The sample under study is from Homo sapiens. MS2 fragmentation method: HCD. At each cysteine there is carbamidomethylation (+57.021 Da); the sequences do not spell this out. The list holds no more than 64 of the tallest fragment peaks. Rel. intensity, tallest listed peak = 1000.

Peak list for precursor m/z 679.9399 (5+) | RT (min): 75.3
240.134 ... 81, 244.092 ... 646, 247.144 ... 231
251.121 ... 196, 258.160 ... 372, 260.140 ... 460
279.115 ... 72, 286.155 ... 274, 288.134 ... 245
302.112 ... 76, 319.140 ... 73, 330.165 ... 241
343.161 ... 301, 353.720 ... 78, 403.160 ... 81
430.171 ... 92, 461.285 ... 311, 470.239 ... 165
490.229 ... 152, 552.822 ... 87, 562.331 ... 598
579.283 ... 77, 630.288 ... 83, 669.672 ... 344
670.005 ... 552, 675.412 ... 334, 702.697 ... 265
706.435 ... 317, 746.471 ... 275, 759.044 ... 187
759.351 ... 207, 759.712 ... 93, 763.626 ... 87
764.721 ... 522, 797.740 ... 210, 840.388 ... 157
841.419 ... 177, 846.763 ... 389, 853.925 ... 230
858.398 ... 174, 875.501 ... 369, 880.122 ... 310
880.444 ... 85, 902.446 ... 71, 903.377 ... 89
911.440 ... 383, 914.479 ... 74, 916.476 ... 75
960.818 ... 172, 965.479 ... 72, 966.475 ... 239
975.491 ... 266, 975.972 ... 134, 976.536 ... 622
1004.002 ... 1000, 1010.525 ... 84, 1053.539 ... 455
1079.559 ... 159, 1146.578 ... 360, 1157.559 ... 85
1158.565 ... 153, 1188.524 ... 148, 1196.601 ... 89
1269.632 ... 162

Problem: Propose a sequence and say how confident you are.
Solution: LDTWDQVFVWVGKDSQEEEKTEALTSAKR
Confidence: 99%

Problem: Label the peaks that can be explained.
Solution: int. DQ = 244.092; int. VF = 247.144; int. VW-CO = 258.160; int. TW-CO = 260.140; int. VW = 286.155; int. TW = 288.134; int. WD = 302.112; b3 = 330.165; int. DQV = 343.161; int. DTW = 403.160; int. WDQ = 430.171; y4 = 461.285; int. DQVF = 490.229; y10++ = 552.822; y5 = 562.331; y18+++ = 669.672; y18+++ M+1 = 670.005; y6 = 675.412; y19+++ = 702.697; y20+++ = 764.721; y21+++ = 797.740; b7-H2O = 840.388; y22+++ = 846.763; y15++ = 853.925; b7 = 858.398; y8 = 875.501; y16-H2O++ = 902.446; y16++ = 911.440; y25+++ = 960.818; y17-H2O++ = 966.475; y17++ = 975.491; y9 = 976.536; y18++ = 1004.002; y19++ = 1053.539; y20++ = 1146.578; y22++ = 1269.632

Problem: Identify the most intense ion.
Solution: m/z 1004.002 is due to y18++, that is, the last 18 residues (GKDSQEEEKTEALTSAKR), charge 2+.

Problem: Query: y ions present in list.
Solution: y4, y5, y6, y8, y9, y10, y15, y16, y17, y18, y19, y20, y21, y22 and y25.

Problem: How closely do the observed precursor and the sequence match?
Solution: From the calculated m/z, 679.9409, an error of -1.5 ppm follows.